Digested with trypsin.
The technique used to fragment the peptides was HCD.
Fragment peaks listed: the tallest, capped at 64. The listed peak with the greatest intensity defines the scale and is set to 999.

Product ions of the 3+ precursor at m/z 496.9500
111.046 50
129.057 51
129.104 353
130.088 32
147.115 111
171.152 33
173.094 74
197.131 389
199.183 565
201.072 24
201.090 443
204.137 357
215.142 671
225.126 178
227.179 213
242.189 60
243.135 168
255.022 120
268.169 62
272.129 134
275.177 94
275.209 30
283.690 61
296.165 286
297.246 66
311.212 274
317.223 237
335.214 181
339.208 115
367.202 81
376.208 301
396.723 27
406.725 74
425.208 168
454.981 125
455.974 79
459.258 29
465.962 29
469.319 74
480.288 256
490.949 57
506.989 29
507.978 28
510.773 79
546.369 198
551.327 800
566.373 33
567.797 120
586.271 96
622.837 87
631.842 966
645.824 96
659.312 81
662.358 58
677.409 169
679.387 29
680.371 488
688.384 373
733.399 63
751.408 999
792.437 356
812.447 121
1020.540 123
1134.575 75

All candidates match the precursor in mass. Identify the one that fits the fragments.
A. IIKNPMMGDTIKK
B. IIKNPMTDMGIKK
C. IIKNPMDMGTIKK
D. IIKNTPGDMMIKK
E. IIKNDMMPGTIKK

IIKNPMDMGTIKK, candidate C.

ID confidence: 99%
Identified fragments: y11++ (631.842); a2 (199.183); y12++ (688.384); y7 (792.437); y1-H2O (129.104); b2 (227.179); y5 (546.369); y6 (677.409); y9 (1020.540); b7 (812.447); y10++ (567.797); y6++ (339.208); y1 (147.115); b5-NH3++ (275.177); y11-H2O++ (622.837); y9++ (510.773); y10 (1134.575); b4 (469.319); b7++ (406.725); b5++ (283.690); p-H2O+++ (490.949); b5 (566.373); y1-NH3 (130.088); y2 (275.209); y12+++ (459.258); y7++ (396.723)